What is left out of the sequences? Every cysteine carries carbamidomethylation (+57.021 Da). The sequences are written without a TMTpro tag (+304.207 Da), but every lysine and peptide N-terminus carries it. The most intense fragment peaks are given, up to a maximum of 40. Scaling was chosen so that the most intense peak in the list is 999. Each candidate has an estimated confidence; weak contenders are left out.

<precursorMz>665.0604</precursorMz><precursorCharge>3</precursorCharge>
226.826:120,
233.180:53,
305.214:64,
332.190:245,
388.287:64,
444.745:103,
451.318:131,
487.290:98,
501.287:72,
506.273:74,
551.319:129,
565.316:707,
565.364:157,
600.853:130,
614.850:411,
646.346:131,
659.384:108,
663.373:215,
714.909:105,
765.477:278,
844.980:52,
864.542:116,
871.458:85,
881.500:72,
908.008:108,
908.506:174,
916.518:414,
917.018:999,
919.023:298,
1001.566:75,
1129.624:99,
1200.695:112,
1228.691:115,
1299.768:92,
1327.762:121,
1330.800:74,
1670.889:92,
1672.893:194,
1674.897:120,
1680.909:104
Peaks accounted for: y(1) = 451.318 | y(2) = 565.364 | y(4) = 765.477 | y(5) = 864.542 | y(9) = 1330.800 | b(3) = 663.373 | b(3)^2 = 332.190 | b(5)^2 = 444.745 | b(6) = 1001.566 | b(6)^2 = 501.287 | b(7) = 1129.624 | b(7)^2 = 565.316 | b(8) = 1228.691 | b(8)^2 = 614.850 | b(9) = 1327.762 | b(10)^2 = 714.909 | b(3)-NH3 = 646.346 | b(5)-NH3 = 871.458 | a(8) = 1200.695 | a(9) = 1299.768 | precursor-NH3^3 = 659.384 | intact tag = 305.214
Potential peptides:
#1 SRDPQLQVVTNK - 99%
PTMs: only the fixed ones
Chemical formula: C74[13C]14H151N21[15N]4O26
Calculated mass: 1992.1613 Da
Mass error: -1.0 ppm
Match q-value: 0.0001
Measured neutral mass: 1992.159 Da
Residues the ladder does not order: S1-D3, P4-Q5

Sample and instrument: Peptides were produced with trypsin as the protease. The experiment used Orbitrap Fusion Lumos as its mass spectrometer.